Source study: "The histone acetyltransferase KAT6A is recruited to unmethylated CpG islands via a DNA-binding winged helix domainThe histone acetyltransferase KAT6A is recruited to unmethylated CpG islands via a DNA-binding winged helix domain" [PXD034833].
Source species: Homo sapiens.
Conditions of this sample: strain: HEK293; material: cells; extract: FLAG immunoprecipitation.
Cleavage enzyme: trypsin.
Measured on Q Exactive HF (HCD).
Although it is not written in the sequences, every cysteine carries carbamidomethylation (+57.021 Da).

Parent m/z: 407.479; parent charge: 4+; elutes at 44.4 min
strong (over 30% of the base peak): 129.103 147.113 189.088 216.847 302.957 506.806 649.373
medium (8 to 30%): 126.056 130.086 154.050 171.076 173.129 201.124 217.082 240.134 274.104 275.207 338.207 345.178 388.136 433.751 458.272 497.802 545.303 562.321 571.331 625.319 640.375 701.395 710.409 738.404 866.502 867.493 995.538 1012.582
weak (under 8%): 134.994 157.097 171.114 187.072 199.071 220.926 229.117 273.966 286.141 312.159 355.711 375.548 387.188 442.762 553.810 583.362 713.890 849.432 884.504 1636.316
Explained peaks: 147.11 [y(1) +K] | 275.21 [y(2) +K] | 506.81 [y(8) 2+] | 338.21 [y(8) 3+] | 571.33 [y(9) 2+ +E] | 649.37 [y(11) 2+ +GV] | 713.89 [y(12) 2+ +E] | 201.12 [b(2) +LS] | 387.19 [b(4) +EG] | 129.10 [y(1)-H2O] | 130.09 [y(1)-NH3] | 562.32 [y(9)-H2O 2+] | 312.16 [b(3)-H2O] | 173.13 [a(2)] | 274.10 [internal SEG] | 286.14 [internal EGV] | 625.32 [internal PWRGQ] | 738.40 [internal PWRGQL]
Plausible peptides:
1) LSEGVEPWRGQLKK, probability 99%
PTMs: none
Theoretical neutral mass: 1625.8889 Da
Bonds covered: 7 of 13
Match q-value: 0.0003
Precursor neutral mass: 1625.887 Da
Order taken from the database: L1-S2, P7-L12